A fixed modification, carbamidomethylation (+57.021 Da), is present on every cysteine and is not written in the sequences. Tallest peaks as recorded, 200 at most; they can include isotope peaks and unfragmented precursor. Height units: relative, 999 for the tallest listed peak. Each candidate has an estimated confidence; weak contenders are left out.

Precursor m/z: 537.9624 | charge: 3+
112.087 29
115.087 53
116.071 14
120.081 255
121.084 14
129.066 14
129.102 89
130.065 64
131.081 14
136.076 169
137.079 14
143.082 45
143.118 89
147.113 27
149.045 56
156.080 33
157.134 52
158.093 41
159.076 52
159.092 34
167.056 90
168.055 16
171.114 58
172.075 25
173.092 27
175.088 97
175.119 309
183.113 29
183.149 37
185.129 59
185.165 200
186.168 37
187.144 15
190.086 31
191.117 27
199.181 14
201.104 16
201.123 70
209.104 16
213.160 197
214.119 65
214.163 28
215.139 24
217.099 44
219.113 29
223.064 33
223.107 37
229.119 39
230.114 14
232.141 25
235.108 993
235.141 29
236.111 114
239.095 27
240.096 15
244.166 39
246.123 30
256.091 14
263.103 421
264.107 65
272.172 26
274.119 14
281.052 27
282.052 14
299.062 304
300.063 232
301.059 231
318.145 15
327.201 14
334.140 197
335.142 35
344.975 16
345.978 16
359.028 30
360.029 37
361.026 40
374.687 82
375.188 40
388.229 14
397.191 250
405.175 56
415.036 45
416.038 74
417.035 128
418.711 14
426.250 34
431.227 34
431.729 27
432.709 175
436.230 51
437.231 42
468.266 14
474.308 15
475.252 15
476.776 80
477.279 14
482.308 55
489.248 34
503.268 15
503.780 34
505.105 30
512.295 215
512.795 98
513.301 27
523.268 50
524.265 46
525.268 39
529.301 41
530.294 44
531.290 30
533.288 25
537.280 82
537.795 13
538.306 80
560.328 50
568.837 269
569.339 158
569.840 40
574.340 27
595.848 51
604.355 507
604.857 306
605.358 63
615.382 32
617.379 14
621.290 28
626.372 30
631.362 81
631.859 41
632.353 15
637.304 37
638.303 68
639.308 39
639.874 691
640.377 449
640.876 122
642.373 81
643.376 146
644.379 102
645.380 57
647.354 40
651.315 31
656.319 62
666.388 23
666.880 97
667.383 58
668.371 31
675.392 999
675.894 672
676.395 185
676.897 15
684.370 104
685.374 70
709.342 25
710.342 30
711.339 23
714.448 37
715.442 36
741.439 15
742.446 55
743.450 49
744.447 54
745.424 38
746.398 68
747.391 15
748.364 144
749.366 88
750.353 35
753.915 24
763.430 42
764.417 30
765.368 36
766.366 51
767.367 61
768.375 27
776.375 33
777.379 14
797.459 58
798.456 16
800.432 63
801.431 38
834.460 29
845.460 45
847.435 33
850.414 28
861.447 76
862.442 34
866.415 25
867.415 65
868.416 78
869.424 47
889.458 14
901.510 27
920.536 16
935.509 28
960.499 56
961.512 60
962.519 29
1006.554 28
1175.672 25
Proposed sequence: DFAAALATAHQAIRR
P(correct): 99%
Modifications: none
Precursor error: +0.8 ppm
Protein's organism: Frankia alni
Neutral mass: 1610.865 Da
Residues the ladder does not order: D1-F2, A9-R14
Peak identities:
175.119,y1
426.250,y7++
476.776,y8++
512.295,y9++
568.837,y10++
604.355,y11++
639.874,y12++
675.392,y13++
263.103,b2
334.140,b3
405.175,b4
158.093,y1-NH3
626.372,y5-NH3
763.430,y6-NH3
935.509,y8-NH3
468.266,y8-NH3++
1006.554,y9-NH3
503.780,y9-NH3++
560.328,y10-NH3++
595.848,y11-NH3++
631.362,y12-NH3++
666.388,y13-H2O++
666.880,y13-NH3++
235.108,a2
115.087,internal AA-CO
143.082,internal AA
157.134,internal AL-CO
173.092,internal AT
185.129,internal AL
191.117,internal FA-CO
209.104,internal AH
214.119,internal AAA
219.113,internal FA
327.201,internal AAAL
112.087,imm(R-NH3)
120.081,imm(F)
121.084,imm(F) isotope
236.111,a2 isotope
264.107,b2 isotope
335.142,b3 isotope
477.279,y8++ isotope
512.795,y9++ isotope
513.301,y9++ 2nd isotope
569.339,y10++ isotope
569.840,y10++ 2nd isotope
604.857,y11++ isotope
605.358,y11++ 2nd isotope
631.859,y12-NH3++ isotope
640.377,y12++ isotope
640.876,y12++ 2nd isotope
667.383,y13-NH3++ isotope
675.894,y13++ isotope
676.395,y13++ 2nd isotope
676.897,y13++ 3rd isotope

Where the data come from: Species of origin: Frankia alni ACN14a. The sample: strain: ACN14a. Digest: trypsin. Spectra were acquired on Q Exactive.